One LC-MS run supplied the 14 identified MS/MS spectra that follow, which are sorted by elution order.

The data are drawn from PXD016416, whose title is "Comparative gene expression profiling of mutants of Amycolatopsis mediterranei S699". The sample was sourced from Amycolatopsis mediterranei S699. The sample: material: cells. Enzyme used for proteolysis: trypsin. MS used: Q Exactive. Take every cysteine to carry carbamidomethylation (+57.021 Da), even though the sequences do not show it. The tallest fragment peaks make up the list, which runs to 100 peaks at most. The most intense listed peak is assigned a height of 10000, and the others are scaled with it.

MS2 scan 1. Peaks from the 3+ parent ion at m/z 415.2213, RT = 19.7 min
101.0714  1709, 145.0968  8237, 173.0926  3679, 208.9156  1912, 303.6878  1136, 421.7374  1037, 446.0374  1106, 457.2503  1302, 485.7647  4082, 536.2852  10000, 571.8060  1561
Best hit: TATGATANRPQR, 90%
Mods: none
Calculated monoisotopic mass: 1242.6429 Da
Precursor mass error: -0.7 ppm
Bonds covered: 5 of 11
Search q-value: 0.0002
Species: Amycolatopsis mediterranei
Order taken from the database: T6-R12
Identified fragments: 421.7374 is y(7)²⁺, 457.2503 is y(8)²⁺ +A, 485.7647 is y(9)²⁺ +G, 536.2852 is y(10)²⁺ +T, 571.8060 is y(11)²⁺ +A, 173.0926 is b(2) +TA, 145.0968 is a(2), 101.0714 is immonium Q

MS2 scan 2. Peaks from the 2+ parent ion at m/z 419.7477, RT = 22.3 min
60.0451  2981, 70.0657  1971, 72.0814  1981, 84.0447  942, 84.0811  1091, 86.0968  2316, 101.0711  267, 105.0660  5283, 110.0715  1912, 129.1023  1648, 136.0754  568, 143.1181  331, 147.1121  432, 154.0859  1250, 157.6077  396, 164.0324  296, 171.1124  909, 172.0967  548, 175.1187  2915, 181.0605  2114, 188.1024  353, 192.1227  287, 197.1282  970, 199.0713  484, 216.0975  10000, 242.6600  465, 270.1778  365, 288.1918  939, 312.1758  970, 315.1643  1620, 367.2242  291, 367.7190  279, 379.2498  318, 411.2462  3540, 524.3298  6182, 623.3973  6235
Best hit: SQVIVHR, 99%
Mods: none
Calculated monoisotopic mass: 837.4821 Da
Precursor mass error: -1.5 ppm
Bonds covered: 5 of 6
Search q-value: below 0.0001
Species: Amycolatopsis mediterranei
Order taken from the database: S1-Q2
Identified fragments: 175.1187 is y(1) +R, 312.1758 is y(2) +H, 411.2462 is y(3) +V, 524.3298 is y(4) +I, 623.3973 is y(5) +V, 216.0975 is b(2) +SQ, 315.1643 is b(3) +V, 367.7190 is y(6)-NH3²⁺, 199.0713 is b(2)-NH3, 60.0451 is a(1), 188.1024 is a(2), 72.0814 is immonium V, 84.0447 is immonium Q-NH3, 86.0968 is immonium L/I, 101.0711 is immonium Q, 110.0715 is immonium H

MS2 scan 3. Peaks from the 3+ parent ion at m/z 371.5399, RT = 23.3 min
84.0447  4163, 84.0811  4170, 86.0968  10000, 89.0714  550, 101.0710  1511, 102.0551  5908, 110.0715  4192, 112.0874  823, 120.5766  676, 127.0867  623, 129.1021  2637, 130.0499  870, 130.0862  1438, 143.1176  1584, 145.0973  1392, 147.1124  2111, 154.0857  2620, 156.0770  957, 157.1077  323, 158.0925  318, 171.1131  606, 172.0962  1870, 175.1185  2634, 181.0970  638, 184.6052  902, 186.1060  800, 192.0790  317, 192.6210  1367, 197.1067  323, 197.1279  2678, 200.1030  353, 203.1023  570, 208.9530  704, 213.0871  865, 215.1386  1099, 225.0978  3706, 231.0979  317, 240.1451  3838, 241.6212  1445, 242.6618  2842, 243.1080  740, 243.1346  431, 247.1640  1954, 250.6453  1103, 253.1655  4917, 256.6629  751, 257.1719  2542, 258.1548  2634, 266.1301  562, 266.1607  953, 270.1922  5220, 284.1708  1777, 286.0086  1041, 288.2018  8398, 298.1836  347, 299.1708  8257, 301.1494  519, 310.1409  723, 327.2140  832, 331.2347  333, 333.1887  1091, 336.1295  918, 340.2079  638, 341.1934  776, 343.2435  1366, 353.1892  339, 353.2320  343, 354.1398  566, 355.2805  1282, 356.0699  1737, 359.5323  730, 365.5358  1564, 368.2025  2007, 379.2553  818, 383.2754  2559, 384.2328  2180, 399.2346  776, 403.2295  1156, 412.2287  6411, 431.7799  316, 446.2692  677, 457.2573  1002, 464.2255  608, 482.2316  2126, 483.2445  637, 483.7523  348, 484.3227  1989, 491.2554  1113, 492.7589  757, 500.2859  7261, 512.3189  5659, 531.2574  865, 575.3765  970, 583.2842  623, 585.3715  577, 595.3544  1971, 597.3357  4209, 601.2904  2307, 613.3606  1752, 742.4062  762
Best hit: LRLETESHK, 99%
Mods: none
Calculated monoisotopic mass: 1111.5986 Da
Precursor mass error: -0.6 ppm
Bonds covered: 7 of 8
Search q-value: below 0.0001
Species: Amycolatopsis mediterranei
Order taken from the database: L1-R2
Identified fragments: 147.1124 is y(1) +K, 284.1708 is y(2) +H, 186.1060 is y(3)²⁺ +S, 601.2904 is y(5) +TE, 301.1494 is y(5)²⁺, 270.1922 is b(2) +LR, 383.2754 is b(3) +L, 512.3189 is b(4) +E, 256.6629 is b(4)²⁺, 613.3606 is b(5) +T, 742.4062 is b(6) +E, 483.7523 is b(8)²⁺ +SH, 129.1021 is y(1)-H2O, 130.0862 is y(1)-NH3, 266.1607 is y(2)-H2O, 353.1892 is y(3)-H2O, 482.2316 is y(4)-H2O, 241.6212 is y(4)-H2O²⁺, 583.2842 is y(5)-H2O, 491.2554 is y(8)-H2O²⁺, 253.1655 is b(2)-NH3, 127.0867 is b(2)-NH3²⁺, 595.3544 is b(5)-H2O, 298.1836 is b(5)-H2O²⁺, 355.2805 is a(3), 484.3227 is a(4), 585.3715 is a(5), 365.5358 is precursor-H2O³⁺, 336.1295 is internal ESH-H2O, 354.1398 is internal ESH, 399.2346 is internal RLE, 84.0447 is immonium E-H2O, 84.0811 is immonium K-NH3, 86.0968 is immonium L/I, 102.0551 is immonium E, 110.0715 is immonium H, 112.0874 is immonium R-NH3

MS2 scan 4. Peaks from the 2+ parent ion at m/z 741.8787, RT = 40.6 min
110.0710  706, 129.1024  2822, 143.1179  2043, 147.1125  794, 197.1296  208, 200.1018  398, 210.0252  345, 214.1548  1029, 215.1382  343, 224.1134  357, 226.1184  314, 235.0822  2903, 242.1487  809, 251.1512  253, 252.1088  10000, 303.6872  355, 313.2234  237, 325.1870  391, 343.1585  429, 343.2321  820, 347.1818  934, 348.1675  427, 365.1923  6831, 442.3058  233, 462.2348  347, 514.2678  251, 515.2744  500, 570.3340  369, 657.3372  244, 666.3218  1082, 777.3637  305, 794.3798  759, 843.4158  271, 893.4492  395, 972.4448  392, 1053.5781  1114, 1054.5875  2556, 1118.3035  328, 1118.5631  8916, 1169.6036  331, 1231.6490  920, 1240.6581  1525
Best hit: NHIPQVQGFWEK, 99%
Mods: none
Calculated monoisotopic mass: 1481.7415 Da
Precursor mass error: +0.9 ppm
Bonds covered: 7 of 11
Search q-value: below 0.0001
Species: Amycolatopsis mediterranei
Order taken from the database: N1-H2, P4-Q5, G8-F9, W10-E11
Identified fragments: 147.1125 is y(1) +K, 462.2348 is y(3) +WE, 666.3218 is y(5) +GF, 794.3798 is y(6) +Q, 893.4492 is y(7) +V, 1118.5631 is y(9) +PQ, 1231.6490 is y(10) +I, 252.1088 is b(2) +NH, 365.1923 is b(3) +I, 129.1024 is y(1)-H2O, 777.3637 is y(6)-NH3, 235.0822 is b(2)-NH3, 347.1818 is b(3)-H2O, 348.1675 is b(3)-NH3, 224.1134 is a(2), 226.1184 is internal PQ, 251.1512 is internal HI, 325.1870 is internal PQV, 657.3372 is internal PQVQGF, 110.0710 is immonium H

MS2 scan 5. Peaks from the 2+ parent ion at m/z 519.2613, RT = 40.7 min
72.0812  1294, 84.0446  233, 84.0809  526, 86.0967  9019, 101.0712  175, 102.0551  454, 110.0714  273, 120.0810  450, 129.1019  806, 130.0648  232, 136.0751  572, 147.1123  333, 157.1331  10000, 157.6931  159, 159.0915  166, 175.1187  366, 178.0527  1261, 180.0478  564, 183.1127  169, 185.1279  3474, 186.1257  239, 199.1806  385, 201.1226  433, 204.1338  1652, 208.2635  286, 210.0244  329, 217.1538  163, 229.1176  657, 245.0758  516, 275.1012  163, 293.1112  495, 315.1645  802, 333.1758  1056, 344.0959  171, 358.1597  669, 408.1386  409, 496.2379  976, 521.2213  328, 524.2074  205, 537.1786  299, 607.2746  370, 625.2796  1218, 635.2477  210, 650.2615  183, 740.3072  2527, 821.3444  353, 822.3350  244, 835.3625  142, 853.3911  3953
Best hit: AILDEYEGK, 99%
Mods: none
Calculated monoisotopic mass: 1036.5077 Da
Precursor mass error: +0.3 ppm
Bonds covered: 7 of 8
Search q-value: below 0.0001
Species: Amycolatopsis mediterranei
Order taken from the database: A1-I2
Identified fragments: 147.1123 is y(1) +K, 204.1338 is y(2) +G, 333.1758 is y(3) +E, 496.2379 is y(4) +Y, 625.2796 is y(5) +E, 740.3072 is y(6) +D, 853.3911 is y(7) +L, 185.1279 is b(2) +AI, 129.1019 is y(1)-H2O, 315.1645 is y(3)-H2O, 607.2746 is y(5)-H2O, 157.1331 is a(2), 201.1226 is internal LD-CO, 229.1176 is internal LD, 245.0758 is internal DE, 275.1012 is internal EY-H2O, 293.1112 is internal EY, 358.1597 is internal LDE, 408.1386 is internal DEY, 521.2213 is internal LDEY, 537.1786 is internal DEYE, 84.0446 is immonium E-H2O, 84.0809 is immonium K-NH3, 86.0967 is immonium L/I, 102.0551 is immonium E, 136.0751 is immonium Y

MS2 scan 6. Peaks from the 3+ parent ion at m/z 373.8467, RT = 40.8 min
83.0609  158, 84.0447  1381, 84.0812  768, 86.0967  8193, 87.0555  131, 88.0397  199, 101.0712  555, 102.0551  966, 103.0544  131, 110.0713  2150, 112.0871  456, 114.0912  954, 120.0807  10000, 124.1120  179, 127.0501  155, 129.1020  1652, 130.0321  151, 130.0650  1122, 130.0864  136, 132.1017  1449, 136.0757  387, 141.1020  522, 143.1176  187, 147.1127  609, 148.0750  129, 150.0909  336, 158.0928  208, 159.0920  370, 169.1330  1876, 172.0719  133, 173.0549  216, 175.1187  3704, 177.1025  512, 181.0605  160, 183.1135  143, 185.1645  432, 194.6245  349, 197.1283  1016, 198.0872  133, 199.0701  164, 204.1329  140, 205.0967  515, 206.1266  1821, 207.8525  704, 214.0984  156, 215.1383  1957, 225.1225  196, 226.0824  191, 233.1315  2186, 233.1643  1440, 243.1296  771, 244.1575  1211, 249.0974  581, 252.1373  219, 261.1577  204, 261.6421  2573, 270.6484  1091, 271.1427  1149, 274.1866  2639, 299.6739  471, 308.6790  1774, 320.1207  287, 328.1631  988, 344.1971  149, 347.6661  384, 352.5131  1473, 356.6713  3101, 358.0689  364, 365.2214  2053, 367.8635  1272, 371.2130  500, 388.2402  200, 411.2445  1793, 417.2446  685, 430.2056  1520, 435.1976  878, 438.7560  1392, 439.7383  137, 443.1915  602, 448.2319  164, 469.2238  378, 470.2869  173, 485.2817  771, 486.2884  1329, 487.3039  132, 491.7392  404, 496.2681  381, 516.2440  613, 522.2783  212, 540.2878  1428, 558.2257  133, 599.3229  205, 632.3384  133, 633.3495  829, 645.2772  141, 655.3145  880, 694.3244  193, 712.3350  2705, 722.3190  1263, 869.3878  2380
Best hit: M(ox)LFGDEHVR, 99%
Mods: oxidation on M1
Calculated monoisotopic mass: 1118.5179 Da
Precursor mass error: +0.3 ppm
Bonds covered: 7 of 8
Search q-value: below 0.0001
Species: Amycolatopsis mediterranei
Order taken from the database: M1-L2
Identified fragments: 175.1187 is y(1) +R, 274.1866 is y(2) +V, 411.2445 is y(3) +H, 206.1266 is y(3)²⁺, 540.2878 is y(4) +E, 270.6484 is y(4)²⁺, 655.3145 is y(5) +D, 328.1631 is y(5)²⁺, 712.3350 is y(6) +G, 356.6713 is y(6)²⁺, 430.2056 is y(7)²⁺ +F, 158.0928 is y(1)-NH3, 522.2783 is y(4)-H2O, 261.6421 is y(4)-H2O²⁺, 694.3244 is y(6)-H2O, 347.6661 is y(6)-H2O²⁺, 197.1283 is b(2)-CH4SO, 344.1971 is b(3)-CH4SO, 516.2440 is b(5)-CH4SO, 233.1315 is a(2), 352.5131 is precursor-CH4SO³⁺, 173.0549 is internal GD, 177.1025 is internal FG-CO, 205.0967 is internal FG, 233.1643 is internal LF-CO, 261.1577 is internal LF, 320.1207 is internal FGD, 84.0447 is immonium E-H2O, 86.0967 is immonium L/I, 88.0397 is immonium D, 102.0551 is immonium E, 110.0713 is immonium H, 112.0871 is immonium R-NH3, 120.0807 is immonium F

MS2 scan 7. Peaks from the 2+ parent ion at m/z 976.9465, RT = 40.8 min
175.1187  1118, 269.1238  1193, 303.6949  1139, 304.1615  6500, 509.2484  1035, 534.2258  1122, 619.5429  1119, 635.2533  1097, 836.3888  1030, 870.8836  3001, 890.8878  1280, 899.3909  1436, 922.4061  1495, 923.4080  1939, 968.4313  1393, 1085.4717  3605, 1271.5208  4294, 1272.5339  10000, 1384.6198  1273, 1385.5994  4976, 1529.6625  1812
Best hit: GVGPNGSLGEYSSLTDDER, 90%
Mods: none
Calculated monoisotopic mass: 1951.8759 Da
Precursor mass error: +1.3 ppm
Bonds covered: 7 of 18
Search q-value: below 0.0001
Species: Amycolatopsis mediterranei
Order taken from the database: G1-S7, G9-E10, S12-L14, T15-D17
Identified fragments: 175.1187 is y(1) +R, 304.1615 is y(2) +E, 635.2533 is y(5) +TDD, 922.4061 is y(8) +SSL, 1085.4717 is y(9) +Y, 1271.5208 is y(11) +GE, 1384.6198 is y(12) +L, 968.4313 is precursor-NH3²⁺, 269.1238 is internal GPN

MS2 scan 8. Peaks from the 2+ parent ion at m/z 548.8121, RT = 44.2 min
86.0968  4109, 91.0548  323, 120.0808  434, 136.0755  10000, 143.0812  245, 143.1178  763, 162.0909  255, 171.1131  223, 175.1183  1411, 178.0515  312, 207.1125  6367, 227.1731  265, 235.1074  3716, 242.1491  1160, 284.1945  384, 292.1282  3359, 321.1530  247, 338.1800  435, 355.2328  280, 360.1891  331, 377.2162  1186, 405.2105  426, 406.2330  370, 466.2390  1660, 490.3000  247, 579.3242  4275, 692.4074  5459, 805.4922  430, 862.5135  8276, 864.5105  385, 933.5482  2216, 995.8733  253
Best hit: YAGLLLQYR, 99%
Mods: none
Calculated monoisotopic mass: 1095.6077 Da
Precursor mass error: +1.8 ppm
Bonds covered: 8 of 8
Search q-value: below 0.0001
Species: Amycolatopsis mediterranei
Order taken from the database: none
Identified fragments: 175.1183 is y(1) +R, 338.1800 is y(2) +Y, 466.2390 is y(3) +Q, 579.3242 is y(4) +L, 692.4074 is y(5) +L, 805.4922 is y(6) +L, 862.5135 is y(7) +G, 933.5482 is y(8) +A, 235.1074 is b(2) +YA, 292.1282 is b(3) +G, 405.2105 is b(4) +L, 321.1530 is y(2)-NH3, 207.1125 is a(2), 377.2162 is a(4), 143.1178 is internal GL-CO, 171.1131 is internal GL, 227.1731 is internal LL, 242.1491 is internal LQ, 284.1945 is internal GLL, 355.2328 is internal LLQ, 86.0968 is immonium L/I, 136.0755 is immonium Y

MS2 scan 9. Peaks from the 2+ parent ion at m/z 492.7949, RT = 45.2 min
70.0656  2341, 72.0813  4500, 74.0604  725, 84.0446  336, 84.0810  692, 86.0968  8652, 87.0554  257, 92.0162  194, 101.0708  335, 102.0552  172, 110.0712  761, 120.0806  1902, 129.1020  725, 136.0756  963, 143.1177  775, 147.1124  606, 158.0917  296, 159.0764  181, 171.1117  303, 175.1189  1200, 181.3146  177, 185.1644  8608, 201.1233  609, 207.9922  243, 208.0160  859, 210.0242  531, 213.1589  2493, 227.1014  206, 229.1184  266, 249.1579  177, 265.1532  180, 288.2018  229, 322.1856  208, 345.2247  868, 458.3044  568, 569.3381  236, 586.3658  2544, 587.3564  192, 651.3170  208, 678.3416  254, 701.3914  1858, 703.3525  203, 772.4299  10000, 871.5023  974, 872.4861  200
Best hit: LVADQLGIR, 99%
Mods: none
Calculated monoisotopic mass: 983.5764 Da
Precursor mass error: -1.1 ppm
Bonds covered: 8 of 8
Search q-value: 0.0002
Species: Amycolatopsis mediterranei
Order taken from the database: none
Identified fragments: 175.1189 is y(1) +R, 288.2018 is y(2) +I, 345.2247 is y(3) +G, 458.3044 is y(4) +L, 586.3658 is y(5) +Q, 701.3914 is y(6) +D, 772.4299 is y(7) +A, 871.5023 is y(8) +V, 213.1589 is b(2) +LV, 158.0917 is y(1)-NH3, 569.3381 is y(5)-NH3, 185.1644 is a(2), 143.1177 is internal VA-CO, 171.1117 is internal VA, 72.0813 is immonium V, 84.0446 is immonium Q-NH3, 86.0968 is immonium L/I, 101.0708 is immonium Q

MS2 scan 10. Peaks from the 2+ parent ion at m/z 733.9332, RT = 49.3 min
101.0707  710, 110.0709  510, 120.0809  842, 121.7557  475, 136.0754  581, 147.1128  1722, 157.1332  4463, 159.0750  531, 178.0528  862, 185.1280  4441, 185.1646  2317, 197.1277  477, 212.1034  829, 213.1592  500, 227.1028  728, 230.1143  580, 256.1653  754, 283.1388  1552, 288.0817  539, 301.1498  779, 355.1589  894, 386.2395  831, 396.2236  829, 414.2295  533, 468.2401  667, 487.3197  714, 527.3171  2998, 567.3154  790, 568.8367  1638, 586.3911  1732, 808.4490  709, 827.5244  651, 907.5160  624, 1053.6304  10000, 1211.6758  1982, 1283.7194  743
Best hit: ALAGTPEQLVQLVK, 99%
Mods: none
Calculated monoisotopic mass: 1465.8504 Da
Precursor mass error: +1.0 ppm
Bonds covered: 7 of 13
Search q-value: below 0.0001
Species: Amycolatopsis mediterranei
Order taken from the database: A1-L2, G4-T5, P6-E7, Q8-L9, Q11-V13
Identified fragments: 147.1128 is y(1) +K, 487.3197 is y(4) +QLV, 586.3911 is y(5) +V, 827.5244 is y(7) +QL, 1053.6304 is y(9) +PE, 527.3171 is y(9)²⁺, 1211.6758 is y(11) +GT, 185.1280 is b(2) +AL, 256.1653 is b(3) +A, 414.2295 is b(5) +GT, 568.8367 is y(10)-H2O²⁺, 396.2236 is b(5)-H2O, 157.1332 is a(2), 386.2395 is a(5), 159.0750 is internal GT, 185.1646 is internal LV-CO, 212.1034 is internal AGT-H2O, 213.1592 is internal LV, 227.1028 is internal PE, 230.1143 is internal AGT, 355.1589 is internal PEQ, 567.3154 is internal PEQLV, 101.0707 is immonium Q

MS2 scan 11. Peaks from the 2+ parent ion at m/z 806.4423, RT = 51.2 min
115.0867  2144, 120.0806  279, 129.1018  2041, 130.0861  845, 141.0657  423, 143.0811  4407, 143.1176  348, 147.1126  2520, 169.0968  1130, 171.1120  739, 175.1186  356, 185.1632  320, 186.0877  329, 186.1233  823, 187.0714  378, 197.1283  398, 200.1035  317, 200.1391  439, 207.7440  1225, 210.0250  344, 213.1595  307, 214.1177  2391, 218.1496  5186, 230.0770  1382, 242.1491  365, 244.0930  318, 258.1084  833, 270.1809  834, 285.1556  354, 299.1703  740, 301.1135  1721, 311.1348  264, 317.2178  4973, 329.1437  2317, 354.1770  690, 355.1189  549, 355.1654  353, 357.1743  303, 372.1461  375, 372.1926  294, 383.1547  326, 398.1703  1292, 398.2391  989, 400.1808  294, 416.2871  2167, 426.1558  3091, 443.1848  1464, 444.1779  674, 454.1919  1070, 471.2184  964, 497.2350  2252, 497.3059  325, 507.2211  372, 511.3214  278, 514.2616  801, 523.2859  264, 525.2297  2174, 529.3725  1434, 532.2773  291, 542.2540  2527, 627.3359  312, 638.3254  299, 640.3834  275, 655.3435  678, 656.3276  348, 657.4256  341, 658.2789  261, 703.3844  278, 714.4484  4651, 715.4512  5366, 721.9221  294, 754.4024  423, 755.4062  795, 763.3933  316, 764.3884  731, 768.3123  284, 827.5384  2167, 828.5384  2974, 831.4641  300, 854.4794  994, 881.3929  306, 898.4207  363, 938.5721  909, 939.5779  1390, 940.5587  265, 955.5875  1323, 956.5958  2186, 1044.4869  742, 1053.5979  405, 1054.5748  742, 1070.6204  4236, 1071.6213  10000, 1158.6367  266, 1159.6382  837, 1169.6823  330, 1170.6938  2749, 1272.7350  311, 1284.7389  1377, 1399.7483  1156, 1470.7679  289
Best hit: AAADNVDQLGQLVVAK, 99%
Mods: none
Calculated monoisotopic mass: 1610.8628 Da
Precursor mass error: +4.5 ppm
Bonds covered: 14 of 15
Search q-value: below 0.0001
Species: Amycolatopsis mediterranei
Order taken from the database: none
Identified fragments: 147.1126 is y(1) +K, 218.1496 is y(2) +A, 317.2178 is y(3) +V, 416.2871 is y(4) +V, 529.3725 is y(5) +L, 657.4256 is y(6) +Q, 714.4484 is y(7) +G, 827.5384 is y(8) +L, 955.5875 is y(9) +Q, 1070.6204 is y(10) +D, 1169.6823 is y(11) +V, 143.0811 is b(2) +AA, 214.1177 is b(3) +A, 329.1437 is b(4) +D, 443.1848 is b(5) +N, 542.2540 is b(6) +V, 898.4207 is b(9) +DQL, 129.1018 is y(1)-H2O, 130.0861 is y(1)-NH3, 200.1391 is y(2)-H2O, 938.5721 is y(9)-NH3, 1053.5979 is y(10)-NH3, 311.1348 is b(4)-H2O, 426.1558 is b(5)-NH3, 525.2297 is b(6)-NH3, 768.3123 is b(8)-NH3, 881.3929 is b(9)-NH3, 115.0867 is a(2), 186.1233 is a(3), 514.2616 is a(6), 143.1176 is internal LG-CO, 171.1120 is internal LG, 185.1632 is internal LV-CO, 186.0877 is internal GQ, 187.0714 is internal AD, 213.1595 is internal LV, 230.0770 is internal DN, 242.1491 is internal QL, 244.0930 is internal DQ, 258.1084 is internal AAD, 270.1809 is internal VVA, 299.1703 is internal QLG, 301.1135 is internal ADN, 357.1743 is internal DQL, 398.2391 is internal GQLV, 400.1808 is internal ADNV

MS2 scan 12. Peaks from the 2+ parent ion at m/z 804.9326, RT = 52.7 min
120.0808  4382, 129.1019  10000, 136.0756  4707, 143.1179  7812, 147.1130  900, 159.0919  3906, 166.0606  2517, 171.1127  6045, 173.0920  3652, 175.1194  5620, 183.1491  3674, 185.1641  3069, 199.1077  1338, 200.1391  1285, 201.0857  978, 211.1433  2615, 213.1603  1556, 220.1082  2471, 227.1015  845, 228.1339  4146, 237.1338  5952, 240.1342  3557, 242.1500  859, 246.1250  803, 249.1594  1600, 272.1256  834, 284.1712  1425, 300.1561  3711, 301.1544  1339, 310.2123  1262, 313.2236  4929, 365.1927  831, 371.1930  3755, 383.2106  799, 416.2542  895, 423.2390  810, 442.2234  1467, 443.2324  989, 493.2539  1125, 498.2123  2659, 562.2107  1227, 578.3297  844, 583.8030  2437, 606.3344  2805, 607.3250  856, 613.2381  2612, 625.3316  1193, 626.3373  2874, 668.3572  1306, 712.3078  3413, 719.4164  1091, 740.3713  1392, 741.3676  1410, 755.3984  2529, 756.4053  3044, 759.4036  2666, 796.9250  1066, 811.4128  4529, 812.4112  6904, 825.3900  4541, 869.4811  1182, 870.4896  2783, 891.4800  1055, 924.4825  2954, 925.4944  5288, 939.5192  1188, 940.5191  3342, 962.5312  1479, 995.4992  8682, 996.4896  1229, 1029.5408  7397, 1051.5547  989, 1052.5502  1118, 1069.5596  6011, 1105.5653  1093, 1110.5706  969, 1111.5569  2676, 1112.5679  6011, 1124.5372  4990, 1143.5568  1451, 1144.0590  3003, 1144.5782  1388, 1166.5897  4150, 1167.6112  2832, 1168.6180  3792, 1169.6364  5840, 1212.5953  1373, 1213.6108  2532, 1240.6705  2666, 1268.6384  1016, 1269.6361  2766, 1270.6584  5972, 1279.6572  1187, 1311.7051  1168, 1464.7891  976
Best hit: LGGIGTWLADEIAHR, 99%
Mods: none
Calculated monoisotopic mass: 1607.8420 Da
Precursor mass error: +5.4 ppm
Bonds covered: 10 of 14
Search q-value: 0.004
Species: Amycolatopsis mediterranei
Order taken from the database: L1-G2, G5-T6, E11-I12, A13-H14
Identified fragments: 175.1194 is y(1) +R, 383.2106 is y(3) +AH, 625.3316 is y(5) +EI, 740.3713 is y(6) +D, 811.4128 is y(7) +A, 924.4825 is y(8) +L, 1110.5706 is y(9) +W, 1268.6384 is y(11) +GT, 171.1127 is b(2) +LG, 228.1339 is b(3) +G, 869.4811 is b(9), 607.3250 is y(5)-H2O, 1279.6572 is b(13)-H2O, 143.1179 is a(2), 200.1391 is a(3), 159.0919 is immonium W

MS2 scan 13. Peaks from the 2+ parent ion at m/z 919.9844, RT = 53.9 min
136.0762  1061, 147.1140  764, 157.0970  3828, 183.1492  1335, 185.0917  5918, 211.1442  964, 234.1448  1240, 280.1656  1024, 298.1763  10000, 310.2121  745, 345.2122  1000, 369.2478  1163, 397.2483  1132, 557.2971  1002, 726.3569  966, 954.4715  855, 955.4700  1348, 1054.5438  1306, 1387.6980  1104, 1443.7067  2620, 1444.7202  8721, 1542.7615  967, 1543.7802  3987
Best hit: SPIVGANFVDLTDLYSK, 90%
Mods: none
Calculated monoisotopic mass: 1837.9462 Da
Precursor mass error: +4.4 ppm
Bonds covered: 7 of 16
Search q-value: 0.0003
Species: Amycolatopsis mediterranei
Order taken from the database: S1-P2, G5-V9, D10-L11, T12-Y15
Identified fragments: 147.1140 is y(1) +K, 234.1448 is y(2) +S, 726.3569 is y(6), 954.4715 is y(8) +DL, 185.0917 is b(2) +SP, 298.1763 is b(3) +I, 397.2483 is b(4) +V, 280.1656 is b(3)-H2O, 157.0970 is a(2), 369.2478 is a(4), 183.1492 is internal PI-CO, 211.1442 is internal PI, 310.2121 is internal PIV, 136.0762 is immonium Y

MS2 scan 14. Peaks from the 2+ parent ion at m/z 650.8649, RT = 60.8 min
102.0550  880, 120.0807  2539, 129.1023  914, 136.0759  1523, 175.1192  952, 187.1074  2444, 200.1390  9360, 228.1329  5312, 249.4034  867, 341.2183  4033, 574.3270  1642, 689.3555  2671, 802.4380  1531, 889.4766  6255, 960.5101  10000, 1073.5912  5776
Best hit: NLLASLDQSLAR, 99%
Mods: none
Calculated monoisotopic mass: 1299.7147 Da
Precursor mass error: +0.4 ppm
Bonds covered: 7 of 11
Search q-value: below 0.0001
Species: Amycolatopsis mediterranei
Order taken from the database: N1-L2, Q8-A11
Identified fragments: 175.1192 is y(1) +R, 574.3270 is y(5), 689.3555 is y(6) +D, 802.4380 is y(7) +L, 889.4766 is y(8) +S, 960.5101 is y(9) +A, 1073.5912 is y(10) +L, 228.1329 is b(2) +NL, 341.2183 is b(3) +L, 200.1390 is a(2)